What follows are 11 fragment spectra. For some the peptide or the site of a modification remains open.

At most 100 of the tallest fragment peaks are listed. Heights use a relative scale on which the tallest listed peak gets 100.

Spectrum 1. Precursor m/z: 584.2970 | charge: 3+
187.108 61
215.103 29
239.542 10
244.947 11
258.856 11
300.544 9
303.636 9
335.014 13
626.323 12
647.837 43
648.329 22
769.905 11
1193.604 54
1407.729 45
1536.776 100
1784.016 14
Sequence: DVEITPEEVRNFFR
Est. probability: 90%
Mods: none
Monoisotopic mass: 1749.8686 Da
Backbone bonds with an ion: 4 of 13
Taxon: Flavobacterium johnsoniae
Residues whose order the peaks leave open: D1-V2, P6-R14
Annotated peaks: 1536.776 [y12]; 187.108 [a2]; 1193.604 [y9]; 1407.729 [y11]; 647.837 [y10++]; 215.103 [b2]

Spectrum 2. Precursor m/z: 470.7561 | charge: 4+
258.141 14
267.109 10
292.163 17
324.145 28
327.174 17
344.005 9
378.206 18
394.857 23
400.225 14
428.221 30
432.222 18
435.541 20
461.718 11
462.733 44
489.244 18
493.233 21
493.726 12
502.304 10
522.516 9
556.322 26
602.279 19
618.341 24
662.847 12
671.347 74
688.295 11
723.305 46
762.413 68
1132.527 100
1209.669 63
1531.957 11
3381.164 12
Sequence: ARAEKDGVYKPYVQQK
Est. probability: 90%
Mods: none
Monoisotopic mass: 1878.9952 Da
Backbone bonds with an ion: 5 of 15
Taxon: Flavobacterium johnsoniae
Residues whose order the peaks leave open: A1-E4, G7-K10, P11-Y12, V13-K16
Annotated peaks: 671.347 [b6]; 762.413 [y6]; 1209.669 [y10]; 428.221 [b4]; 556.322 [b5]; 327.174 [b6-H2O++]; 258.141 [y2-NH3]; 662.847 [y11++]; 502.304 [y4]

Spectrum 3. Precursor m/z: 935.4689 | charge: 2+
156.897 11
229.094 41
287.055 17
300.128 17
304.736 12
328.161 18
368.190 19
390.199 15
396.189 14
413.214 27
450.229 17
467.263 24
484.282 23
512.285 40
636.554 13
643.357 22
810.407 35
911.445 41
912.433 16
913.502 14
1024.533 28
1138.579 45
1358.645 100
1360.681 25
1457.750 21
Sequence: LANNVGYNLTGSYLNEK
Est. probability: 90%
Mods: none
Monoisotopic mass: 1868.9268 Da
Backbone bonds with an ion: 7 of 16
Taxon: Flavobacterium johnsoniae
Residues whose order the peaks leave open: L1-N4, G6-Y7, G11-L14, N15-K17
Annotated peaks: 1358.645 [y12]; 1138.579 [y10]; 911.445 [y8]; 229.094 [NN internal]; 512.285 [b5]; 810.407 [y7]; 1024.533 [y9]; 413.214 [b4]; 1457.750 [y13]; 328.161 [NNV internal]; 300.128 [ANN internal]; 390.199 [y3]; 396.189 [b4-NH3]

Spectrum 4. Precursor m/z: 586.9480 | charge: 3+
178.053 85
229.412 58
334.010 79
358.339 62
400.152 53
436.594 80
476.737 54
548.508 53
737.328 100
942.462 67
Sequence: ATLDSNTNPSEKYYR
Est. probability: 60%
Annotated peaks: 737.328 [y12++]; 942.462 [y7]

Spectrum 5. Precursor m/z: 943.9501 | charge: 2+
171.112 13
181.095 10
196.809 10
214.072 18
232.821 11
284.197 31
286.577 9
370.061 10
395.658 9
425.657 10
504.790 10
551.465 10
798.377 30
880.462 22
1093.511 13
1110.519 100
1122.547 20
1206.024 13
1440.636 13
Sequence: AVLYSQDPGSAPNGGYYK
Est. probability: 90%
Mods: none
Monoisotopic mass: 1885.8846 Da
Backbone bonds with an ion: 5 of 17
Taxon: Flavobacterium johnsoniae
Residues whose order the peaks leave open: A1-V2, S5-D7, P8-A11, P12-K18
Annotated peaks: 1110.519 [y11]; 284.197 [b3]; 798.377 [y7]; 171.112 [b2]; 1440.636 [y14]

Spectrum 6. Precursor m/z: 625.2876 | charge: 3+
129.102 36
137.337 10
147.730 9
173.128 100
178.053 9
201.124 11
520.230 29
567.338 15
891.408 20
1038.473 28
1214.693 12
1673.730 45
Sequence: TVWEMSM[+15.9949]KDIIDM[+15.9949]SR
Est. probability: 25%
Next best: TVWEM[+15.9949]SMKDIIDM[+15.9949]SR 15%; TVWEM[+15.9949]SM[+15.9949]KDIIDMSR 15%
These differ only in where the modification sits.
Annotated peaks (best match): 173.128 [a2]; 1673.730 [y13]; 201.124 [b2]

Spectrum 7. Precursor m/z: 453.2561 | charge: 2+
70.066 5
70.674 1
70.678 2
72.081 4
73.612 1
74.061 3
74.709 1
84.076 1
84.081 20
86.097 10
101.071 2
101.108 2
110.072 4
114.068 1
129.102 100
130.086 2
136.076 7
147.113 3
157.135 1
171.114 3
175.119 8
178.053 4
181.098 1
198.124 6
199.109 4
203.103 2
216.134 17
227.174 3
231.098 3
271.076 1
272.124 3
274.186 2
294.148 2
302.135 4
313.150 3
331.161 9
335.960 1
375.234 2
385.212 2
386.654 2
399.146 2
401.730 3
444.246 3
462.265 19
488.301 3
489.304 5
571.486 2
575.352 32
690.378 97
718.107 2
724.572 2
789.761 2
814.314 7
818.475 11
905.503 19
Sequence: SKDLSTVR
Est. probability: 99%
Mods: none
Monoisotopic mass: 904.4978 Da
Backbone bonds with an ion: 7 of 7
Taxon: Flavobacterium johnsoniae
Residues whose order the peaks leave open: none
Annotated peaks: 690.378 [y6]; 575.352 [y5]; 84.081 [Imm-K-NH3]; 905.503 [precursor]; 462.265 [y4]; 216.134 [b2]; 818.475 [y7]; 86.097 [Imm-L/I]; 331.161 [b3]; 175.119 [y1]; 198.124 [b2-H2O]; 72.081 [Imm-V]; 199.109 [b2-NH3]; 313.150 [b3-H2O]; 74.061 [Imm-T]; 444.246 [b4]; 274.186 [y2]; 375.234 [y3]; 101.108 [Imm-K]

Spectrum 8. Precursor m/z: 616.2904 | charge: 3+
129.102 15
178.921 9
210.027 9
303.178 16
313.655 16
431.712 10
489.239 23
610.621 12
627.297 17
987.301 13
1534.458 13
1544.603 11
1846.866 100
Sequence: NRPFGSFGTQEHADAGR
Est. probability: 60%
Annotated peaks: 1846.866 [precursor]; 489.239 [y5]; 303.178 [y3]; 313.655 [y6++]; 610.621 [precursor-NH3+++]

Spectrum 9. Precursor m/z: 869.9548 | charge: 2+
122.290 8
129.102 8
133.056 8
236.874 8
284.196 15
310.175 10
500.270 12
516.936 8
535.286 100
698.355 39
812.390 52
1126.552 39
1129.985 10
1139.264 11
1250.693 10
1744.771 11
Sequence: GIITDISQVGGYPQYK
Est. probability: 90%
Mods: none
Monoisotopic mass: 1737.8938 Da
Backbone bonds with an ion: 7 of 15
Taxon: Flavobacterium johnsoniae
Residues whose order the peaks leave open: G1-I3, T4-D5, S7-V9, P13-Q14, Y15-K16
Annotated peaks: 535.286 [y4]; 812.390 [y7]; 1126.552 [y10]; 698.355 [y5]; 284.196 [b3]; 500.270 [b5]; 310.175 [y2]; 129.102 [y1-H2O]

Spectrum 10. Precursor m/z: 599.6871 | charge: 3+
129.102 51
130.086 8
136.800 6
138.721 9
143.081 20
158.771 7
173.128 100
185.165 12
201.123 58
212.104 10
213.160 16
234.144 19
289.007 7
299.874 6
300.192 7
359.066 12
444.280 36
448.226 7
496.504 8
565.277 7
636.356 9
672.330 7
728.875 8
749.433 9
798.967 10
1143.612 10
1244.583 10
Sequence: SIVLLKNENQTLPISK
Est. probability: 90%
Mods: none
Monoisotopic mass: 1796.0407 Da
Backbone bonds with an ion: 6 of 15
Taxon: Flavobacterium johnsoniae
Residues whose order the peaks leave open: S1-I2, N7-L12, P13-I14, S15-K16
Annotated peaks: 173.128 [a2]; 201.123 [b2]; 129.102 [y1-H2O]; 444.280 [y4]; 234.144 [y2]; 213.160 [IV internal]; 185.165 [IV-CO internal]; 798.967 [y14++]; 1143.612 [y10]; 636.356 [y11++]; 749.433 [y13++]; 130.086 [y1-NH3]; 300.192 [b3]

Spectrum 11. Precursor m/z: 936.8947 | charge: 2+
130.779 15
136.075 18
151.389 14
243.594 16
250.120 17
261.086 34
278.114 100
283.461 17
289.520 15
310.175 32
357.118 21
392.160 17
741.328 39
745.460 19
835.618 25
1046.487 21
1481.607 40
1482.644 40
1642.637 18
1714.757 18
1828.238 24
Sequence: NYNPNATENDGNC[+57.0215]VYK
Est. probability: 60%
Annotated peaks: 278.114 [b2]; 1481.607 [y13]; 741.328 [y13++]; 261.086 [b2-NH3]; 310.175 [y2]; 136.075 [Imm-Y]; 392.160 [b3]; 250.120 [a2]

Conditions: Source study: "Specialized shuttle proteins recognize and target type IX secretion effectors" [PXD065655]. The sample analysed here came from Flavobacterium johnsoniae. Proteins were digested with trypsin. Acquired on Q Exactive Plus. Peaks come from MaxQuant's processed lists, in which most multiply charged fragments are given as 1+.